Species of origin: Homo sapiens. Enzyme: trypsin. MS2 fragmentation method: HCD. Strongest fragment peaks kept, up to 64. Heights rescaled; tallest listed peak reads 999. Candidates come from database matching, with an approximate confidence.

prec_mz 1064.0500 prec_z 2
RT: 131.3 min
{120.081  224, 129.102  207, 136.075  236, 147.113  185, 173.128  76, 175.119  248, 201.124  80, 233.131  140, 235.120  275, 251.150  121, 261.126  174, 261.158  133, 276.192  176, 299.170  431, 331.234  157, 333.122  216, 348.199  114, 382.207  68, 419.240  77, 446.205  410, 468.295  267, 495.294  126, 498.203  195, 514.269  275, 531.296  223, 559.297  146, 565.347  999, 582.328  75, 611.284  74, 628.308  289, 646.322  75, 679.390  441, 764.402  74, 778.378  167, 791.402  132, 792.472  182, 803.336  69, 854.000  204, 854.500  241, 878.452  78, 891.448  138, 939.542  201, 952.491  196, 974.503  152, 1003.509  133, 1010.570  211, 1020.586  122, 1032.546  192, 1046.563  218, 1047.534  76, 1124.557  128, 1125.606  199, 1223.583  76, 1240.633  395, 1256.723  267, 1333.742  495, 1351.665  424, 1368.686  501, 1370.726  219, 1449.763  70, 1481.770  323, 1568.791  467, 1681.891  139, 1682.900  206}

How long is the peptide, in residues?
19 residues long.

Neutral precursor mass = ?
First m/z − 1.00728, then × 2: 2126.085 Da.

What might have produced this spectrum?
LGQM(ox)LSIQDDAFINPHLAK (prob. 90%)

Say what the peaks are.
120.081 -> immonium F | 129.102 -> y1-H2O | 147.113 -> y1 | 201.124 -> y2-NH3 | 233.131 -> int(M(ox)L-CO) | 235.120 -> int(PH) | 251.150 -> int(HL) | 261.126 -> int(M(ox)L) | 261.158 -> int(FI) | 299.170 -> b3 | 331.234 -> y3 | 333.122 -> int(GQM(ox)) | 382.207 -> b4-CH4SO | 419.240 -> int(PHLA) | 446.205 -> b4 | 468.295 -> y4 | 495.294 -> b5-CH4SO | 531.296 -> a5 | 559.297 -> b5 | 565.347 -> y5 | 582.328 -> b6-CH4SO | 628.308 -> b6-H2O | 646.322 -> b6 | 679.390 -> y6 | 792.472 -> y7 | 939.542 -> y8 | 1010.570 -> y9 | 1124.557 -> b11-CH4SO | 1125.606 -> y10 | 1240.633 -> y11 | 1351.665 -> y12-NH3 | 1368.686 -> y12 | 1481.770 -> y13 | 1568.791 -> y14 | 1681.891 -> y15 | 1682.900 -> y15 M+1

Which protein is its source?
Atypical kinase COQ8A, mitochondrial (COQ8A, Q8NI60), residues 277 to 295.

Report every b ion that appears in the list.
b3, b4, b5 and b6.

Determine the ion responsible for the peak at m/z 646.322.
At m/z 646.322: b6, corresponding to the first 6 residues (LGQMLS), charge 1+.

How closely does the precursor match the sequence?
The error is +1.1 ppm relative to the theoretical m/z of 1064.0488.